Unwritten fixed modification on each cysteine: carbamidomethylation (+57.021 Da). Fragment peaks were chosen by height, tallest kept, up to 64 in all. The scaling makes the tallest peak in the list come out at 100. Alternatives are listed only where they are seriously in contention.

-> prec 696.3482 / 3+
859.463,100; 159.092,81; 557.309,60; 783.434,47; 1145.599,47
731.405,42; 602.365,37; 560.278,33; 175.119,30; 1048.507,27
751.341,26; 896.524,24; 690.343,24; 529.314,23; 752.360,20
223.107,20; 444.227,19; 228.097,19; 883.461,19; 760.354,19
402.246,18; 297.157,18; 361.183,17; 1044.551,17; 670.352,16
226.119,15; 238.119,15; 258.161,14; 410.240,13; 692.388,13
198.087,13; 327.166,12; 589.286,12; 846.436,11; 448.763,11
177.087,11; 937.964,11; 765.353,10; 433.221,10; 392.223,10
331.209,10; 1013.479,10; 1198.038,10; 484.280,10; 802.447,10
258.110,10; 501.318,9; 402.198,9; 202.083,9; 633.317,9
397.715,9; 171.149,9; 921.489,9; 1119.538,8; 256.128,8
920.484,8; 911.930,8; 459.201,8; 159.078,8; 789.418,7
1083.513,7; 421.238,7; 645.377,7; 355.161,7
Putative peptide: FPQAIPASACGQGAETVAGVR
Certainty: 0.99
Mods: only the fixed ones; Elemental formula: C89H143N27O29S; Monoisotopic mass: 2086.0266 Da; Explained intensity: 44%; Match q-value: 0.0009; Measured neutral mass: 2086.023 Da
Assignments: y1 175.119; y3 331.209; y4 402.246; y5 501.318; y6 602.365; y7 731.405; y8 802.447; y9 859.463; y11 1044.551; b4 444.227; b5 557.309; b9 883.461; y5-NH3 484.280; y9-H2O 2+ 421.238; b11-NH3 1083.513; a5 529.314; prec-H2O 3+ 690.343; internal-PAS-H2O 238.119; internal-PAS 256.128; internal-GAE 258.110; internal-PQA 297.157; internal-PASA 327.166; internal-PQAI 410.240

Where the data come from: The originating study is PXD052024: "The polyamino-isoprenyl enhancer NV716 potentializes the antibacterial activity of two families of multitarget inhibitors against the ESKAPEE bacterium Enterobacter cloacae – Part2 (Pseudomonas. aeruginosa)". Biological source: Pseudomonas aeruginosa BWHPSA046. The sample: strain: PAO1; material: total cell lysate; extract: streptavidin enrichment of desthiobiotin-clicked proteins. Digestion enzyme: trypsin. The mass spectrometer was Q Exactive Plus. Peaks come from MaxQuant's processed lists, in which most multiply charged fragments are given as 1+.